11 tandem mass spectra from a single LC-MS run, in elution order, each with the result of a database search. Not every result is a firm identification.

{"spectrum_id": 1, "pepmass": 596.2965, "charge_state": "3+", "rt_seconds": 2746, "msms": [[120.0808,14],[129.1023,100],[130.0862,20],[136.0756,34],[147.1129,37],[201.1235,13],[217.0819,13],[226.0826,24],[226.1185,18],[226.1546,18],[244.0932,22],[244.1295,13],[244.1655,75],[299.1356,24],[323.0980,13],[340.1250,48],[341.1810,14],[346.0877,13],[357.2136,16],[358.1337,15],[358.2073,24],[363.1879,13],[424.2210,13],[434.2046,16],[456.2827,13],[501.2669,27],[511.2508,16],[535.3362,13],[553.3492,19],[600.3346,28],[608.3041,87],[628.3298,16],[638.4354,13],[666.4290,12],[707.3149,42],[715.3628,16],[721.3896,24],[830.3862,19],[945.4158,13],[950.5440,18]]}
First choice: IDKVDGITDDDVE[Methyl]NPK
Match confidence: highly likely
PTMs: methylation on E13
Calculated mass: 1785.8632 Da
Explained intensity: 47%
Species: Treponema denticola
Stretches of unproven order: I1-K3, D5-G6, I7-T8
Ion assignments: y1 +K 147.1129, y2 +P 244.1655, y3 +N 358.2073, y4 +E[Methyl] 501.2669, y5 +V 600.3346, y6 +D 715.3628, y7 +D 830.3862, y8 +D 945.4158, b3 +IDK 357.2136, b4 +V 456.2827, b6 +DG 628.3298, y1-H2O 129.1023, y1-NH3 130.0862, y2-H2O 226.1546, y3-NH3 341.1810, a2 201.1235, int DDD 346.0877

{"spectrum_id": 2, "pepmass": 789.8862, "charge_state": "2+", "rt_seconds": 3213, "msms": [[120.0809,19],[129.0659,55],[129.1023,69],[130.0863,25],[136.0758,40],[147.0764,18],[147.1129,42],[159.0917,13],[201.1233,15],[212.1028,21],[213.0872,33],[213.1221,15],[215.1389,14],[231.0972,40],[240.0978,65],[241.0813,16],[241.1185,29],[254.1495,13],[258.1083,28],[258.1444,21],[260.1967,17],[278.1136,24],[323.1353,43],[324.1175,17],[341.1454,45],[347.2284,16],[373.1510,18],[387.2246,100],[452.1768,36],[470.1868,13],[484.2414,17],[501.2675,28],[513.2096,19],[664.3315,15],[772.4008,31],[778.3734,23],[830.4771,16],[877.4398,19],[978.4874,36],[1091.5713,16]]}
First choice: EQTEITVNYNPE[Methyl]K
Match confidence: more likely than not
Ion assignments: y1 +K 147.1129, y3 +PE[Methyl] 387.2246, y4 +N 501.2675, y5 +Y 664.3315, y6 +N 778.3734, y7 +V 877.4398, y8 +T 978.4874, y9 +I 1091.5713, b2 +EQ 258.1083, y1-H2O 129.1023, y1-NH3 130.0863, y4-NH3 484.2414, b2-H2O 240.0978, b2-NH3 241.0813, b3-H2O 341.1454, b4-H2O 470.1868, int TV 201.1233, int NP 212.1028, int TE-H2O 213.0872, int PE[Methyl]-CO 213.1221, int IT 215.1389, int TE 231.0972, int PE[Methyl] 241.1185, int NY 278.1136, imm Y 136.0758

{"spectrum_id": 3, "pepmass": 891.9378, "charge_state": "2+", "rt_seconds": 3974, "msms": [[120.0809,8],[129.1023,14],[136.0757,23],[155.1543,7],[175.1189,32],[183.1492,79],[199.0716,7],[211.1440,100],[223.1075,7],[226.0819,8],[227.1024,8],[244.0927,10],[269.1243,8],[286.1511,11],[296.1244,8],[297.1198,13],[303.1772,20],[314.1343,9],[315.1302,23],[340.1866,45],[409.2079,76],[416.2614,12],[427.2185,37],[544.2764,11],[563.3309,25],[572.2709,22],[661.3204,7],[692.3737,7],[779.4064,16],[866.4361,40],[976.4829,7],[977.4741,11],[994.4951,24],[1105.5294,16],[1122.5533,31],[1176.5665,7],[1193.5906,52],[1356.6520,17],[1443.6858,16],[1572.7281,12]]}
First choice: [Delta:H(2)C(2)]-LAESYAQQSSEFIQR
Match confidence: highly likely
PTMs: an acetaldehyde adduct on the N-terminus
Calculated mass: 1781.8584 Da
Explained intensity: 85%
Species: Treponema denticola
Stretches of unproven order: L1-A2
Ion assignments: y1 +R 175.1189, y2 +Q 303.1772, y3 +I 416.2614, y4 +F 563.3309, y5 +E 692.3737, y6 +S 779.4064, y7 +S 866.4361, y8 +Q 994.4951, y9 +Q 1122.5533, y10 +A 1193.5906, y11 +Y 1356.6520, y12 +S 1443.6858, y13 +E 1572.7281, b2 +[Delta:H(2)C(2)]-LA 211.1440, b3 +E 340.1866, b4 +S 427.2185, b6 +YA 661.3204, y2-NH3 286.1511, y8-H2O 976.4829, y8-NH3 977.4741, y9-NH3 1105.5294, y10-NH3 1176.5665, b4-H2O 409.2079, b5-H2O 572.2709, a2 183.1492, imm F 120.0809, imm Y 136.0757

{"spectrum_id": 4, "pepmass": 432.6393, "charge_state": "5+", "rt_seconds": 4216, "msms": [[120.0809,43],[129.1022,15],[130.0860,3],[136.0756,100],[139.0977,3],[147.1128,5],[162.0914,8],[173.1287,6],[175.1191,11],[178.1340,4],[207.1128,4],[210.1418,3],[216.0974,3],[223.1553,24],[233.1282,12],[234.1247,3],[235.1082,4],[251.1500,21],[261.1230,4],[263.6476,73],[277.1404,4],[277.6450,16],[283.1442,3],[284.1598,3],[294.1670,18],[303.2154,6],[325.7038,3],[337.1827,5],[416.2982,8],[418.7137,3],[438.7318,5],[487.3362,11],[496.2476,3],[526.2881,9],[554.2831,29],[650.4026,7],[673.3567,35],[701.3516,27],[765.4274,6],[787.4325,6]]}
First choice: HIPVSLKDFINEDYAIKR via the M+1 peak
Match confidence: highly likely
PTMs: none
Calculated mass: 2157.1582 Da
Explained intensity: 46%
Species: Treponema denticola
Stretches of unproven order: H1-I2, P3-E12
Ion assignments: y1 +R 175.1191, y2 +K 303.2154, y3 +I 416.2982, y4 +A 487.3362, y5 +Y 650.4026, y5²⁺ 325.7038, y6 +D 765.4274, b2 +HI 251.1500, y7-H2O²⁺ 438.7318, y8-NH3²⁺ 496.2476, a2 223.1553, int YA-CO 207.1128, int YA 235.1082, int PVS 284.1598, imm F 120.0809, imm Y 136.0756

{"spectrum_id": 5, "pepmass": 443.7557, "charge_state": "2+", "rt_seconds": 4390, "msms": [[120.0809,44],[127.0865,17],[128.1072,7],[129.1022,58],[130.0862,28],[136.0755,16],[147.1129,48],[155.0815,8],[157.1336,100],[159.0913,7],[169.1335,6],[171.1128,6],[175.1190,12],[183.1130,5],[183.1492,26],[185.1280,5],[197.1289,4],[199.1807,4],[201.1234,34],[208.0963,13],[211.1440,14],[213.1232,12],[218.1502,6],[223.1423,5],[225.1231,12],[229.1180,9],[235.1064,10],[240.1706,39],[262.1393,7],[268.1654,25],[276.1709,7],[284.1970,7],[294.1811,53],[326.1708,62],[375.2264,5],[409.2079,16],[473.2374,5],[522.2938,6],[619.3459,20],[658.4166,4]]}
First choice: [Delta:H(2)C(2)]-LQPLDFK
Match confidence: highly likely
PTMs: an acetaldehyde adduct on the N-terminus
Calculated mass: 885.4960 Da
Explained intensity: 53%
Species: Bos taurus
Stretches of unproven order: L1-Q2
Ion assignments: y1 +K 147.1129, y2 +F 294.1811, y3 +D 409.2079, y4 +L 522.2938, y5 +P 619.3459, b2 +[Delta:H(2)C(2)]-LQ 268.1654, y1-H2O 129.1022, y1-NH3 130.0862, y2-H2O 276.1709, a2 240.1706, int PLD 326.1708, int PLDF 473.2374, imm F 120.0809

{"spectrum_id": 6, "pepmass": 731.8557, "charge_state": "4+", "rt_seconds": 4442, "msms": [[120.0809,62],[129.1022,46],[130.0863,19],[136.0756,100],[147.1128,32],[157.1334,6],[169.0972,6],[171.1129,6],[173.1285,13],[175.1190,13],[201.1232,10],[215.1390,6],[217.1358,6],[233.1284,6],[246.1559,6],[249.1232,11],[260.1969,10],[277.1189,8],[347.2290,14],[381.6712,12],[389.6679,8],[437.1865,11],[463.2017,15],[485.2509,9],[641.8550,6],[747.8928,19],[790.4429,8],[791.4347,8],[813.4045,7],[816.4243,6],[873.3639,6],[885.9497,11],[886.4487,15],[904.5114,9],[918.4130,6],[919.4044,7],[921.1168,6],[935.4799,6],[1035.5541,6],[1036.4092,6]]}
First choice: YPDRNC[Carbamidomethyl]FTVFEPDRVTLSYSESLK via the M+1 peak
Match confidence: highly likely
PTMs: carbamidomethylation on C6
Calculated mass: 2922.3858 Da
Explained intensity: 71%
Species: Treponema denticola
Stretches of unproven order: Y1-T8, F10-E11, P12-D13, R14-L17, S18-E21
Ion assignments: y1 +K 147.1128, y2 +L 260.1969, y3 +S 347.2290, y7 813.4045, y11²⁺ 641.8550, y13²⁺ +PD 747.8928, y15²⁺ +FE 885.9497, y16²⁺ +V 935.4799, y1-H2O 129.1022, y1-NH3 130.0863, a2 233.1284, int TV-CO 173.1285, int TV 201.1232, int TL 215.1390, int FT 249.1232, int FE 277.1189, imm F 120.0809, imm Y 136.0756, y15²⁺ iso1 886.4487

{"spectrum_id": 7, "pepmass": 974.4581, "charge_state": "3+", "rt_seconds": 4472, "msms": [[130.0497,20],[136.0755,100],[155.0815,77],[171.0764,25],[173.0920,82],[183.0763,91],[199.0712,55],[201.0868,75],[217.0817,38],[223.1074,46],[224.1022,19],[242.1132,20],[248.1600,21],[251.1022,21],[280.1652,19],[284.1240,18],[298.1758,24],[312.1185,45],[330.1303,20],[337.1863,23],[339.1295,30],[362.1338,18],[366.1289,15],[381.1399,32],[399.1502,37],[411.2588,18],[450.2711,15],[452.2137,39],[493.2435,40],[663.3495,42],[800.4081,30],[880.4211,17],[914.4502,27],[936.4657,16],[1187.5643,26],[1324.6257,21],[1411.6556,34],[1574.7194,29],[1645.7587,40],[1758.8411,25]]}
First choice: EAESYDGPSIIIAYSHC[Carbamidomethyl]INHGINMTK via the M+1 peak
Match confidence: almost certain
PTMs: carbamidomethylation on C17
Calculated mass: 2919.3531 Da
Explained intensity: 83%
Species: Treponema denticola
Stretches of unproven order: E1-A2, S4-I10, C17-I18, G21-I22, N23-M24, T25-K26
Ion assignments: y2 +TK 248.1600, y4 +NM 493.2435, y6 +GI 663.3495, y7 +H 800.4081, y8 +N 914.4502, y10 +C[Carbamidomethyl]I 1187.5643, y11 +H 1324.6257, y12 +S 1411.6556, y13 +Y 1574.7194, y14 +A 1645.7587, y15 +I 1758.8411, y16²⁺ +I 936.4657, b2 +EA 201.0868, b3 +E 330.1303, b2-H2O 183.0763, b3-H2O 312.1185, b4-H2O 399.1502, a2 173.0920, int GP 155.0815, int ES-H2O 199.0712, int ES 217.0817, int SY-CO 223.1074, int GPS-H2O 224.1022, int GPS 242.1132, int SY 251.1022, int PSI-H2O 280.1652, int PSI 298.1758, int SYD 366.1289, int PSII 411.2588, imm Y 136.0755

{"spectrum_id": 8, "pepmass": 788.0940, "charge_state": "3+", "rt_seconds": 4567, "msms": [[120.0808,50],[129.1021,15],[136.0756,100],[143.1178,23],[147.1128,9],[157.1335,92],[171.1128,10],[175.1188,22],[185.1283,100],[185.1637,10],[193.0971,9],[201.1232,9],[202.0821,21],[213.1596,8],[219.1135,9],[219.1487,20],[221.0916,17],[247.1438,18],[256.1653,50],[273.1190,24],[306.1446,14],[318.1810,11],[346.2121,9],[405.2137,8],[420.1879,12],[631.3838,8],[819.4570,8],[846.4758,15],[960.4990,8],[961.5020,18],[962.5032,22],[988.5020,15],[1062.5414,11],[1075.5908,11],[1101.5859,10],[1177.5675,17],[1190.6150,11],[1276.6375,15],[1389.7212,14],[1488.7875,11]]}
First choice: ALAVNSAFVVLVDNETSKENIK via the M+1 peak
Match confidence: highly likely
PTMs: none
Calculated mass: 2360.2587 Da
Explained intensity: 68%
Species: Treponema denticola
Stretches of unproven order: A1-L2, V4-V9, N14-E15, T16-I21
Ion assignments: y1 +K 147.1128, y7 819.4570, y9 +NE 1062.5414, y10 +D 1177.5675, y11 +V 1276.6375, y12 +L 1389.7212, y13 +V 1488.7875, b2 +AL 185.1283, b3 +A 256.1653, y1-H2O 129.1021, a2 157.1335, int AV-CO 143.1178, int AV 171.1128, int VL-CO 185.1637, int NS 202.0821, int VL 213.1596, int AF 219.1135, int FV-CO 219.1487, int FV 247.1438, int NSA 273.1190, int SAF 306.1446, int AFV 318.1810, int FVV 346.2121, int SAFV 405.2137, int NSAF 420.1879, imm F 120.0808

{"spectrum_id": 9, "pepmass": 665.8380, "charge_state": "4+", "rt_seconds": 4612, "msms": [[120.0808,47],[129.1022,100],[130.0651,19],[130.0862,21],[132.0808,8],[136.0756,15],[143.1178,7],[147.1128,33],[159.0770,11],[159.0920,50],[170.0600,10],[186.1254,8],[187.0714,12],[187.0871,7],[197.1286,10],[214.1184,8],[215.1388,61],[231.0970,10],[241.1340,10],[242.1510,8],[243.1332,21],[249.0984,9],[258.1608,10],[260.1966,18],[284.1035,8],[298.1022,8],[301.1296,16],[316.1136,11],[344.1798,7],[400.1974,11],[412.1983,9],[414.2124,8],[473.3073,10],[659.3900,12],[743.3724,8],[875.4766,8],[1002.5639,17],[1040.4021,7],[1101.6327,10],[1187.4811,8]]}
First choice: IEGEIQHMDDNFKVTEIWNVIK via the M+2 peak
Match confidence: highly likely
PTMs: none
Calculated mass: 2657.3159 Da
Explained intensity: 77%
Species: Treponema denticola
Stretches of unproven order: I1-E2, G3-K13, T15-I17, N19-V20
Ion assignments: y1 +K 147.1128, y2 +I 260.1966, y4 +NV 473.3073, y5 +W 659.3900, y8 +TEI 1002.5639, y9 +V 1101.6327, b2 +IE 243.1332, y1-H2O 129.1022, y1-NH3 130.0862, a2 215.1388, int EG-CO 159.0770, int NV-CO 186.1254, int EG 187.0714, int NV 214.1184, int TE 231.0970, int IQ 242.1510, int EGE-H2O 298.1022, int WN 301.1296, int EGE 316.1136, int TEI 344.1798, int WNV 400.1974, int IWN 414.2124, imm F 120.0808, imm W 159.0920

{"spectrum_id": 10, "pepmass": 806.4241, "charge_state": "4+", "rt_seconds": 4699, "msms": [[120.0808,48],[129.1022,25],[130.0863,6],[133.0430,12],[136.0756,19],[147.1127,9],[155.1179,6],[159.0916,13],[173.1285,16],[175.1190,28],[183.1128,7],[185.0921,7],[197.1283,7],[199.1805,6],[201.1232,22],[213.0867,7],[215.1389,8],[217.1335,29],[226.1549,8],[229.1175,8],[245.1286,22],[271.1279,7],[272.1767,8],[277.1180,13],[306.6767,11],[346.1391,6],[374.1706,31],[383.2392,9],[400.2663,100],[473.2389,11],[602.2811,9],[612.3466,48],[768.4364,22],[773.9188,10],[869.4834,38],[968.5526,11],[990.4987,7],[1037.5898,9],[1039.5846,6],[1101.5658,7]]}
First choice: ISPFEVESVLLQHPAVFEC[Carbamidomethyl]AVTGVPDPKR via the M+1 peak
Match confidence: highly likely
PTMs: carbamidomethylation on C19
Calculated mass: 3220.6591 Da
Explained intensity: 78%
Species: Treponema denticola
Stretches of unproven order: I1-S2, P3-C19, G23-V24, P25-D26, P27-K28
Ion assignments: y1 +R 175.1190, y3 +PK 400.2663, y5 +PD 612.3466, y5²⁺ 306.6767, y7 +GV 768.4364, y8 +T 869.4834, y9 +V 968.5526, y10 +A 1039.5846, b2 +IS 201.1232, y3-NH3 383.2392, b2-H2O 183.1128, a2 173.1285, int SP 185.0921, int VP 197.1283, int PD 213.0867, int PF-CO 217.1335, int PK 226.1549, int EV 229.1175, int PF 245.1286, int FE 277.1180, int PFE 374.1706, int PFEV 473.2389, int PFEVE 602.2811, imm F 120.0808, imm C(cam) 133.0430

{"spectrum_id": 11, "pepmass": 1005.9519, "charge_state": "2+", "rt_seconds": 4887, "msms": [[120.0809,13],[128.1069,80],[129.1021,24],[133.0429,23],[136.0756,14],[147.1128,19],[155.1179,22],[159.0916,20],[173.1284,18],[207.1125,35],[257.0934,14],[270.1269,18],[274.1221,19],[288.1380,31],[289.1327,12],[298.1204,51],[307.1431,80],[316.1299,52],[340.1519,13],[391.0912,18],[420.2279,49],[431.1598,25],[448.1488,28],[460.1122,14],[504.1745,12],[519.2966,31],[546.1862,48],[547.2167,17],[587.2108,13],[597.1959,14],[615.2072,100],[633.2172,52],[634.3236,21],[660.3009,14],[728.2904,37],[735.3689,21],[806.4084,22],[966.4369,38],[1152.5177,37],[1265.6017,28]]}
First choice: [Acetyl]-IC[Carbamidomethyl]DDSILWC[Carbamidomethyl]ATDVLC[Carbamidomethyl]K
Match confidence: highly likely
PTMs: acetylation on the N-terminus, carbamidomethylation on C2, carbamidomethylation on C9 and carbamidomethylation on C15
Calculated mass: 2009.8897 Da
Explained intensity: 81%
Species: Treponema denticola
Stretches of unproven order: I1-C2
Ion assignments: y1 +K 147.1128, y2 +C[Carbamidomethyl] 307.1431, y3 +L 420.2279, y4 +V 519.2966, y5 +D 634.3236, y6 +T 735.3689, y7 +A 806.4084, y8 +C[Carbamidomethyl] 966.4369, y9 +W 1152.5177, y10 +L 1265.6017, b2 +[Acetyl]-IC[Carbamidomethyl] 316.1299, b3 +D 431.1598, b4 +D 546.1862, b5 +S 633.2172, y1-H2O 129.1021, y2-H2O 289.1327, b2-H2O 298.1204, b5-H2O 615.2072, b6-H2O 728.2904, a1 128.1069, a2 288.1380, int LC[Carbamidomethyl] 274.1221, int C[Carbamidomethyl]DD 391.0912, int C[Carbamidomethyl]ATD 448.1488, imm C(cam) 133.0429, imm W 159.0916

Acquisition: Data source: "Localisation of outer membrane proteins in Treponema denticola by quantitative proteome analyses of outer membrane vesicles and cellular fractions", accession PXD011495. The sample was prepared from Treponema denticola ATCC 35405. Recorded for this sample: strain: ATCC 35405. The sample was digested using trypsin. The instrument used was Q Exactive.